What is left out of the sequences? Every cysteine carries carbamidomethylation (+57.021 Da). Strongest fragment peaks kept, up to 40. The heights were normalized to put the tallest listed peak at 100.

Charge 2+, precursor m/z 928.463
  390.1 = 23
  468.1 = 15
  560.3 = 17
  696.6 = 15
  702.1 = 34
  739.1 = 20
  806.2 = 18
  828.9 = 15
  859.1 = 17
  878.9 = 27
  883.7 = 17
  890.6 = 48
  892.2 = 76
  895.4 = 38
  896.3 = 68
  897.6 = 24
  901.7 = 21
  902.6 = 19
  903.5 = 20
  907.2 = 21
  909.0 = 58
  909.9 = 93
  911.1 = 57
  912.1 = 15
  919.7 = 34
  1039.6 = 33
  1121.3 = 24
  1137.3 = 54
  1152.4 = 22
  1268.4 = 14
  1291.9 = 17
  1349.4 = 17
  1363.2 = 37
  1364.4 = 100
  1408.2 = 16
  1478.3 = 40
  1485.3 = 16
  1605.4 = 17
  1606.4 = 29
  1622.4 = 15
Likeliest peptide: IHQNPELGFQEVETSK
Assignment confidence: 90%
Theoretical neutral mass: 1854.9112 Da | Explained intensity: 8% | Cleavages seen: 1 of 15 | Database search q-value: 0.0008 | Protein match: Amidohydrolase (KP509_33G040300, A0A8T2QQ09) | Species: Ceratopteris richardii | Measured neutral mass: 1854.911 Da
Assigned peaks: 560.3 (y10-H2O++), 919.7 (precursor-H2O++), 1137.3 (y10)

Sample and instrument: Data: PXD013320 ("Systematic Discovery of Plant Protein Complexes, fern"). Sample origin: Ceratopteris richardii. Sample conditions: run type: fraction series; material: frond extract; extract: native extract, size exclusion chromatography. The proteins were cleaved with trypsin. Instrument: Orbitrap Fusion. MS2 resolution: low (0.5 m/z tolerance).